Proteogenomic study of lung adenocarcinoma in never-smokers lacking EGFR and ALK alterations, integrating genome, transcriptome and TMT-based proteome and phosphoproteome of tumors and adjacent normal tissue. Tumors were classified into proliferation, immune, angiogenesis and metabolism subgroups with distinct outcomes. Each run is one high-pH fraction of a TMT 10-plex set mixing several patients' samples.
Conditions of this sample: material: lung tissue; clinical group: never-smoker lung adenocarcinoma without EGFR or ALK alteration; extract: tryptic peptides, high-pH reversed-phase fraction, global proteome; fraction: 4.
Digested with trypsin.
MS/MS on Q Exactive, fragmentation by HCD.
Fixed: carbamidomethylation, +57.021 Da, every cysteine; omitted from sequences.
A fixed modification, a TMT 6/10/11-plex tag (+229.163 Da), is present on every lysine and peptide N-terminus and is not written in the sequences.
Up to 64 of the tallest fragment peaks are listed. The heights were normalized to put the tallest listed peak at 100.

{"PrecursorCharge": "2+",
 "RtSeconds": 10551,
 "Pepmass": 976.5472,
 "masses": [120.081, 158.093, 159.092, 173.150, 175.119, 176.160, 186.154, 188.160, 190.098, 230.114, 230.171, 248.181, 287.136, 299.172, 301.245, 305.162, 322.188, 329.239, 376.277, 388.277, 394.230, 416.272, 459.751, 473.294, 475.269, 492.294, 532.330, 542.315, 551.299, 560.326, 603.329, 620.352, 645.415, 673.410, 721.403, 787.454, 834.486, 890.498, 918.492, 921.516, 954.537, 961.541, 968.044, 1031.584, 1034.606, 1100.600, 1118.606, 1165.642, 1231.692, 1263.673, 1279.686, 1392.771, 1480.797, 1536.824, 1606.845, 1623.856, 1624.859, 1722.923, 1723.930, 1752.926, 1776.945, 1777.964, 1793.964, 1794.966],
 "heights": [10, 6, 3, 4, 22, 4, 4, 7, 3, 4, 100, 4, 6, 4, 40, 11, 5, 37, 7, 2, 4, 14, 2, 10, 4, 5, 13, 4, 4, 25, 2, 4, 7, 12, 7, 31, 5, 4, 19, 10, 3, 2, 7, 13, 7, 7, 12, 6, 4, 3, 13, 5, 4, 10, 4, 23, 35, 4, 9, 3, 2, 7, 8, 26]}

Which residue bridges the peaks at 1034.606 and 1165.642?
The gap amounts to 131.036; the matching residue is methionine (M) at residue mass 131.040.

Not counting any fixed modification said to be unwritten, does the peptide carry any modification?
No, there is none to report.

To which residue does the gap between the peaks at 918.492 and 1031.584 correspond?
Spacing 113.092 -> leucine or isoleucine (L/I), residue mass 113.084.

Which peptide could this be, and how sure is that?
VSGSINMLSLTQGLFR
Certainty: 99%

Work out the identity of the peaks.
immonium F	120.081
y_1-NH3+	158.093
y_1+	175.119
TQ internal	230.114
tag ion	230.171
TQG internal	287.136
QGL internal	299.172
a_1+	301.245
y_2-NH3+	305.162
y_2+	322.188
b_1+	329.239
a_2+	388.277
b_2+	416.272
b_3+	473.294
y_4-NH3+	475.269
y_4+	492.294
a_4+	532.330
b_4-H2O+	542.315
b_4+	560.326
y_5-NH3+	603.329
y_5+	620.352
a_5+	645.415
b_5+	673.410
y_6+	721.403
b_6+	787.454
y_7+	834.486
a_7+	890.498
b_7+	918.492
y_8+	921.516
b_8+	1031.584
y_9+	1034.606
b_9-H2O+	1100.600
b_9+	1118.606
y_10+	1165.642
b_10+	1231.692
y_11+	1279.686
y_12+	1392.771
y_14+	1536.824
y_15+	1623.856
y_15+ 13C	1624.859
b_15+	1777.964